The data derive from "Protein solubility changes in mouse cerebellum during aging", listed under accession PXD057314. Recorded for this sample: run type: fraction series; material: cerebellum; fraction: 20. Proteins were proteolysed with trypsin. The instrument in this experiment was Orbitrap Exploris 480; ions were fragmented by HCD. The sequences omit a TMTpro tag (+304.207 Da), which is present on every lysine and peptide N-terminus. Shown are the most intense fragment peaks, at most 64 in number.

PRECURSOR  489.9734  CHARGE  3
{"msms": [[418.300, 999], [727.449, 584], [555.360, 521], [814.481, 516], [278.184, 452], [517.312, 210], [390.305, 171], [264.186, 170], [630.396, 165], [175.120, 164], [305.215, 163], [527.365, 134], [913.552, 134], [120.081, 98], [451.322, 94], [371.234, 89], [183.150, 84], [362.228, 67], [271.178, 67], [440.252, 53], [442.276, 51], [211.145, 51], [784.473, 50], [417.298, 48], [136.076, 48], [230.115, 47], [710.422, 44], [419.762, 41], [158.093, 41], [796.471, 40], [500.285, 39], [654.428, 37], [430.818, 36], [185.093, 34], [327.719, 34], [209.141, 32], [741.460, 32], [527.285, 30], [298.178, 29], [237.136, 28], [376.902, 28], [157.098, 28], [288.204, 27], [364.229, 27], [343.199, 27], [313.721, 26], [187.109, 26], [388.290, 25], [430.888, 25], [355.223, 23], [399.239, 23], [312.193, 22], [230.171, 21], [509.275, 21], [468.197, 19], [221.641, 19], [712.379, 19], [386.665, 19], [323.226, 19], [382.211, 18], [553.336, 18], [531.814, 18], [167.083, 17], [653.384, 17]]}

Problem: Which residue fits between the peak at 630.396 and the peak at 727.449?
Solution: The residue matching the gap of 97.053 is proline (P), residue mass 97.053.

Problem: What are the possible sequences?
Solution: LHVSPLTQIR (99%)

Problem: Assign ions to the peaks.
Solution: 157.10 = internal SP-CO, 158.09 = y1-NH3, 167.08 = internal SP-H2O, 175.12 = y1, 183.15 = internal PL-CO, 185.09 = internal SP, 187.11 = internal VS, 209.14 = internal HV-CO, 211.15 = internal PL, 230.12 = internal TQ, 237.14 = internal HV, 271.18 = y2-NH3, 278.18 = b2++, 288.20 = y2, 298.18 = internal SPL, 305.22 = cleaved tag, 312.19 = internal PLT, 327.72 = b3++, 343.20 = internal LTQ, 355.22 = y6-H2O++, 362.23 = b4-H2O++, 364.23 = y6++, 371.23 = b4++, 390.31 = a1, 399.24 = y3-NH3, 418.30 = b1, 419.76 = b5++, 440.25 = internal PLTQ, 500.29 = y4-NH3, 517.31 = y4, 527.37 = a2, 553.34 = internal PLTQI, 555.36 = b2, 630.40 = y5, 654.43 = b3, 710.42 = y6-NH3, 727.45 = y6, 741.46 = b4, 796.47 = y7-H2O, 814.48 = y7, 913.55 = y8

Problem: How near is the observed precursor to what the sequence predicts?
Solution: With a calculated m/z of 489.9704, the error comes to +6.1 ppm.

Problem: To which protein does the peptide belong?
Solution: Peptidylprolyl isomerase domain and WD repeat-containing protein 1 (Ppwd1, Q8CEC6), residues 221 to 230.

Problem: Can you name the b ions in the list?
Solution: b1, b2, b3, b4 and b5.

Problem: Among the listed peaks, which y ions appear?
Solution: y1, y2, y4, y5, y6, y7 and y8.